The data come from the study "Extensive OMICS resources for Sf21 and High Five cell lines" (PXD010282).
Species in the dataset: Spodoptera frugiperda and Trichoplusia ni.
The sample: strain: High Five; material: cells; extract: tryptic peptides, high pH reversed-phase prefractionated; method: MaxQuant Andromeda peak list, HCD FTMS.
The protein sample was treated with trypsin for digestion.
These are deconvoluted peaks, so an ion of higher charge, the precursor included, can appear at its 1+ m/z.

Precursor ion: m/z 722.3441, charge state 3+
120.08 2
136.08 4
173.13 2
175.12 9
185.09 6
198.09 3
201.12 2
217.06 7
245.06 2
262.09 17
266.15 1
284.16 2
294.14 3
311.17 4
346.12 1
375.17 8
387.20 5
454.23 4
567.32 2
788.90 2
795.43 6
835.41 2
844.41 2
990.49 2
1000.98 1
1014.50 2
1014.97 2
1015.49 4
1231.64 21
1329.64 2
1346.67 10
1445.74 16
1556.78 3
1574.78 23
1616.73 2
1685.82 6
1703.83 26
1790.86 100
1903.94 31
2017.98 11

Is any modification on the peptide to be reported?
Yes, the peptide has oxidation on M1.

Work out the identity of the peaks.
175.12 -> y1 +R, 387.20 -> y3 +PD, 1231.64 -> y10, 1346.67 -> y11 +D, 1445.74 -> y12 +V, 1574.78 -> y13 +E, 1703.83 -> y14 +E, 1790.86 -> y15 +S, 1903.94 -> y16 +L, 2017.98 -> y17 +N, 262.09 -> b2 +M(ox)N, 375.17 -> b3 +L, 1329.64 -> y11-NH3, 1556.78 -> y13-H2O, 1685.82 -> y14-H2O, 1000.98 -> y17-NH3++, 198.09 -> b2-CH4SO, 245.06 -> b2-NH3, 311.17 -> b3-CH4SO, 173.13 -> int(LS-CO), 201.12 -> int(LS), 346.12 -> int(SEE), 120.08 -> imm F

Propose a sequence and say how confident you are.
1. M(ox)NLSEEVDLEEFVARPDR (confidence 99%)

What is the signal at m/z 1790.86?
mz=1790.86; ion=y15; description=the last 15 residues (SEEVDLEEFVARPDR), charge 1+

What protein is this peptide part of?
26S proteasome regulatory subunit 6B (LOC118281902, A0A9R0DKM2, Spodoptera frugiperda), residues 349 to 366; number of other genes with the same peptide: 1.